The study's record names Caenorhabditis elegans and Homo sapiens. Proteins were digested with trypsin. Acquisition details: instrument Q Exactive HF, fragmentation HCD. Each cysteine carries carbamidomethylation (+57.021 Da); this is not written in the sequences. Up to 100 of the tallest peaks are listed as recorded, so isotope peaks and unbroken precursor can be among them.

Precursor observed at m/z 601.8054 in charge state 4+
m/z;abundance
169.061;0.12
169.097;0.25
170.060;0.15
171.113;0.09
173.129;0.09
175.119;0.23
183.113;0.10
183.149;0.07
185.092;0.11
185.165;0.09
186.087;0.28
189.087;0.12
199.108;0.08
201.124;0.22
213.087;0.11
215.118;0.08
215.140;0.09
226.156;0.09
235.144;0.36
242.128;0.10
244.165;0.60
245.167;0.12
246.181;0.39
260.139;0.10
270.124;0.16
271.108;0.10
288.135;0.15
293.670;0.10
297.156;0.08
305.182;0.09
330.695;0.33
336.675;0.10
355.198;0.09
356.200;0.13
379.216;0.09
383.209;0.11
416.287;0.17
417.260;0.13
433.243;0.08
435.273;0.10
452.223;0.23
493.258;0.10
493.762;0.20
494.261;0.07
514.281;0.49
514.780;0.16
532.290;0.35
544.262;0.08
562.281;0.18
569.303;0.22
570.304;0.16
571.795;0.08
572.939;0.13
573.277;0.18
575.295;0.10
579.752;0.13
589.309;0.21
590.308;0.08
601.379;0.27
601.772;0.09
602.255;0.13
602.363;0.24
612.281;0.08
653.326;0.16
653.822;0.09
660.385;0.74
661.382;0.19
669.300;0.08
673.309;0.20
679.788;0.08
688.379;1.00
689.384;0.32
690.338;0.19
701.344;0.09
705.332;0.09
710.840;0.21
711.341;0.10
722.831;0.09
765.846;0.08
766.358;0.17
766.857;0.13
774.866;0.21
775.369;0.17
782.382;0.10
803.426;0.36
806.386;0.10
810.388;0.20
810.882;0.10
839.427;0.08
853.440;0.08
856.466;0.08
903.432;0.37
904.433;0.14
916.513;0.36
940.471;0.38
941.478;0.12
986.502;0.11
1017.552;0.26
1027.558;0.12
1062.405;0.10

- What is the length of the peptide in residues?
  The peptide is 22 residues long.

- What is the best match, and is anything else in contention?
  1. IFRN[Deamidated]GVPAQDYDGPRDADGIVK, confident, 98%

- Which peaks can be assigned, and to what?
  * 246.18 = y2
* 416.29 = y4
* 1027.56 = y10
* 514.28 = y10 2+
* 571.80 = y11 2+
* 653.33 = y12 2+
* 710.84 = y13 2+
* 774.87 = y14 2+
* 810.39 = y15 2+
* 572.94 = y16 3+
* 417.26 = b3
* 532.29 = b4
* 589.31 = b5
* 688.38 = b6
* 856.47 = b8
* 766.36 = b14 2+
* 660.39 = a6
* 297.16 = int(PAQ)
* 514.78 = y10 2+ iso1
* 573.28 = y16 3+ iso1
* 590.31 = b5 iso1
* 653.82 = y12 2+ iso1
* 661.38 = a6 iso1
* 689.38 = b6 iso1
* 711.34 = y13 2+ iso1
* 766.86 = b14 2+ iso1
* 775.37 = y14 2+ iso1
* 810.88 = y15 2+ iso1

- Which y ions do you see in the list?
  y2, y4, y10, y11, y12, y13, y14, y15 and y16.

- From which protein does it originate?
  Protein disulfide-isomerase (pdi-3, G5ED07, Caenorhabditis elegans), residues 100 to 121.